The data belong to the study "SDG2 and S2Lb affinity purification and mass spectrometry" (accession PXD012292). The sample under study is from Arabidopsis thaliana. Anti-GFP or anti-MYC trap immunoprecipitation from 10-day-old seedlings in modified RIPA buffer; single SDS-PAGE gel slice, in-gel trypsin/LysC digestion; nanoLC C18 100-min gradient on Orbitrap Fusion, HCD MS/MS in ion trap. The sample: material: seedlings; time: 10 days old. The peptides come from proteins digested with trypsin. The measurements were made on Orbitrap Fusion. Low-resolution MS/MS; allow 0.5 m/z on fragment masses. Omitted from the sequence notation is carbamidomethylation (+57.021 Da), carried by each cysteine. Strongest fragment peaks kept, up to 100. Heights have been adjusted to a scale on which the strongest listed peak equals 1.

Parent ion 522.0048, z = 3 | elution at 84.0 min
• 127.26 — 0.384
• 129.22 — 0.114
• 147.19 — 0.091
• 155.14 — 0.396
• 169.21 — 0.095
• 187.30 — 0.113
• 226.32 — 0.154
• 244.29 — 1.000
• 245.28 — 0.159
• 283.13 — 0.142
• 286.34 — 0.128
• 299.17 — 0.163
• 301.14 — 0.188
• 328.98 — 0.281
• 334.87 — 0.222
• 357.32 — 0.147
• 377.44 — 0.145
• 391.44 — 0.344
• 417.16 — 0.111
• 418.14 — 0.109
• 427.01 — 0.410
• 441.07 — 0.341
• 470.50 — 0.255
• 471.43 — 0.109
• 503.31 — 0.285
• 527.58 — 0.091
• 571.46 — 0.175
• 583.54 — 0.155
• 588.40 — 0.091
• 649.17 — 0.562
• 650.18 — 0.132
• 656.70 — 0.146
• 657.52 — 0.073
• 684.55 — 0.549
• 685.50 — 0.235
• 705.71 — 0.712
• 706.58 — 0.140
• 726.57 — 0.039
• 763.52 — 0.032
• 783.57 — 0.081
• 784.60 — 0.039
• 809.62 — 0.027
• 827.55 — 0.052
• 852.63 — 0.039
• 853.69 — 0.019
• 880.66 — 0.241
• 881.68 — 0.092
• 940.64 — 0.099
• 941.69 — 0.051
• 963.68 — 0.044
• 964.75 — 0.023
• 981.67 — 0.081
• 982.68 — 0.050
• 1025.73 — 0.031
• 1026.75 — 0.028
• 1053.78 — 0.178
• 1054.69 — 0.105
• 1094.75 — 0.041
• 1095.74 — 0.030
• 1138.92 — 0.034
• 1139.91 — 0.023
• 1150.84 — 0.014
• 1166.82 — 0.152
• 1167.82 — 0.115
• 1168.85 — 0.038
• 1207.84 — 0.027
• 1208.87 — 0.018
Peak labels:
147.19 y1
244.29 y2
357.32 y3
470.50 y4
583.54 y5
783.57 y7
649.17 y11²⁺
705.71 y12²⁺
503.31 y13³⁺
155.14 b2
571.46 b5
286.34 b5²⁺
391.44 b7²⁺
981.67 b9
1094.75 b10
1207.84 b11
129.22 y1-H2O
226.32 y2-H2O
763.52 b7-H2O
963.68 b9-H2O
127.26 a2
441.07 y8²⁺ or b8²⁺
684.55 y6 or b6
880.66 y8 or b8
471.43 y4 iso1
784.60 y7 iso1
964.75 b9-H2O iso1
982.68 b9 iso1
1095.74 b10 iso1
1208.87 b11 iso1
Possible identities:
1. GPLFRIPVTIIIPK, 99%
Formula: C77H130N18O16; Calculated mass: 1562.9912 Da; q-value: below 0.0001; Order not shown by the fragments: F4-R5, I6-P7, V8-T9